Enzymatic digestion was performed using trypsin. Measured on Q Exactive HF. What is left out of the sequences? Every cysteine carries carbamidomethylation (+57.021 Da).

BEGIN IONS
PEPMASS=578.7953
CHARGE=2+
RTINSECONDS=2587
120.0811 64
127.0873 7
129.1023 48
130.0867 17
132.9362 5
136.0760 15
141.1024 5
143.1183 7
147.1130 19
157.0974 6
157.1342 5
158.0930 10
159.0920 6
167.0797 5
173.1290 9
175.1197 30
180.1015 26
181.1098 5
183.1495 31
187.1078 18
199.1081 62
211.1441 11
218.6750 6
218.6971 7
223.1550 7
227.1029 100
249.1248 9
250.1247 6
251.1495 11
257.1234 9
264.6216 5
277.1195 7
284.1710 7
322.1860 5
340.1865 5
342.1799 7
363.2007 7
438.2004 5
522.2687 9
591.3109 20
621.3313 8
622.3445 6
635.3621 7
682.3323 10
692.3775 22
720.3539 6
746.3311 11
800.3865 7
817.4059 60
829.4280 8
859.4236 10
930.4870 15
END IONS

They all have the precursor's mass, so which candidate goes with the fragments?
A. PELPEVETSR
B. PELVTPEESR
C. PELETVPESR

Choose A, PELPEVETSR. Matched b and y ions stand at 8 for A, 5 for B and 5 for C.

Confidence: confident, 99%
Explained peaks:
y1	175.12
y3	363.20
y5	591.31
y6	720.35
y7	817.41
y8	930.49
b2	227.10
b3	340.19
y1-NH3	158.09
y7-NH3	800.39
a2	199.11